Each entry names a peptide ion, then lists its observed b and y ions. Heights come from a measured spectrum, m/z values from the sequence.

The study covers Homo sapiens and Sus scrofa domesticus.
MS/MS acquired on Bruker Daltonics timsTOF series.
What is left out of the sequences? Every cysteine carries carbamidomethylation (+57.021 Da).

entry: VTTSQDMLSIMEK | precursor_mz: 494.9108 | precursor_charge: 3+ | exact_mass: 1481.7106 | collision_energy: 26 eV
# M/Z	height [%]	label
407.196	26	y3+
520.280	42	y4+
607.312	100	y5+
632.289	66	b6+
720.396	23	y6+
763.329	45	b7+
851.437	31	y7+

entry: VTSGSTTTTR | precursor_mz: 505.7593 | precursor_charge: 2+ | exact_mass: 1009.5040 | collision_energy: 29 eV
# M/Z	height [%]	label
276.167	42	y2+
377.214	43	y3+
478.262	46	y4+
579.310	47	y5+
666.342	66	y6+
723.363	58	y7+
810.395	100	y8+
911.443	44	y9+

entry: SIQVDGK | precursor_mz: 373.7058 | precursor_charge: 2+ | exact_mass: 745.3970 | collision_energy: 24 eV
# M/Z	height [%]	label
204.134	34	y2+
319.161	17	y3+
329.182	19	b3+
418.230	21	y4+
546.288	100	y5+
659.372	12	y6+

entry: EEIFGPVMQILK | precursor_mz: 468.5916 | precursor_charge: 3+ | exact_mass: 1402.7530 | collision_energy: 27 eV
# M/Z	height [%]	label
373.281	58	y3+
501.340	59	y4+
576.266	100	b5+
632.380	79	y5+
731.448	76	y6+
885.523	41	y8+

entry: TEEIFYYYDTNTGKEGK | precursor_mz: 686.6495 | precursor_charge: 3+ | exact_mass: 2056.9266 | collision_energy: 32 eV
# M/Z	height [%]	label
231.098	100	b2+
333.177	59	y3+
360.140	75	b3+
461.272	9	y4+
473.224	51	b4+
518.293	70	y5+
556.765	97	y10++
619.341	43	y6+
620.293	64	b5+
638.296	84	y11++
719.828	99	y12++
783.356	25	b6+
793.362	54	y13++
834.432	81	y8+
849.904	67	y14++
914.425	71	y15++
946.419	60	b7+
949.458	47	y9+
978.947	57	y16++
1112.522	77	y10+
1275.585	22	y11+
1439.600	10	b11+

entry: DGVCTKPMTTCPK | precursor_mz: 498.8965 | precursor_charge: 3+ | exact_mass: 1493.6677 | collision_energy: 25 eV
# M/Z	height [%]	label
244.166	23	y2+
272.124	18	b3+
404.196	18	y3+
417.696	35	y7++
481.744	24	y8++
505.244	14	y4+
532.267	23	y9++
606.292	22	y5+
612.283	100	y10++
661.297	15	b6+
661.817	6	y11++
690.328	17	y12++
737.332	27	y6+
834.385	29	y7+
962.480	14	y8+

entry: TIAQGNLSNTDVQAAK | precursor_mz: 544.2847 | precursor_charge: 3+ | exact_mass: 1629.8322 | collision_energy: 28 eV
# M/Z	height [%]	label
215.139	84	b2+
286.176	51	b3+
289.187	91	y3+
366.698	100	y7++
417.246	75	y4+
516.314	55	y5+
585.299	58	b6+
631.341	87	y6+
698.383	77	b7+
732.389	60	y7+
785.415	9	b8+
846.432	48	y8+
933.464	63	y9+
1046.548	48	y10+

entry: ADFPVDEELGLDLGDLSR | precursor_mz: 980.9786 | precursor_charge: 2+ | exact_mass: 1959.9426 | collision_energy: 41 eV
# M/Z	height [%]	label
334.140	53	b3+
375.235	50	y3+
431.193	57	b4+
530.261	45	b5+
547.283	65	y5+
645.288	44	b6+
660.367	18	y6+
774.330	53	b7+
775.394	15	y7+
888.479	15	y8+
903.373	36	b8+
945.500	38	y9+
1016.457	28	b9+
1058.584	29	y10+
1073.479	100	b10+
1187.627	38	y11+
1414.674	38	b13+
1431.696	54	y13+

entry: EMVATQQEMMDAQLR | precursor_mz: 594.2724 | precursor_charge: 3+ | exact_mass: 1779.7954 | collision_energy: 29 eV
# M/Z	height [%]	label
261.090	87	b2+
360.159	100	b3+
487.299	49	y4+
497.228	52	y8++
532.244	57	b5+
602.326	55	y5+
733.366	83	y6+
788.361	37	b7+
864.407	55	y7+
917.403	60	b8+
993.449	89	y8+
1048.444	44	b9+
1121.508	19	y9+

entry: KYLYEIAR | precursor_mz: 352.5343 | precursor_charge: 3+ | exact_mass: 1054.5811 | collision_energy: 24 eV
# M/Z	height [%]	label
246.156	69	y2+
292.166	40	b2+
359.240	94	y3+
405.250	100	b3+
488.283	68	y4+
568.313	81	b4+
651.346	38	y5+
697.356	61	b5+

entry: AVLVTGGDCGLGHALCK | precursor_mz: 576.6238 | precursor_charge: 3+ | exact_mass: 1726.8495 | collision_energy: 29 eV
# M/Z	height [%]	label
284.197	34	b3+
307.143	83	y2+
383.265	80	b4+
491.265	49	y4+
508.244	68	y9++
565.758	66	y10++
622.779	93	y12++
628.324	72	y5+
673.303	100	y13++
685.345	46	y6+
713.383	60	b8+
722.837	81	y14++
779.379	59	y15++
798.429	75	y7+
855.451	45	y8+
1015.481	44	y9+
1244.551	29	y12+
1345.599	34	y13+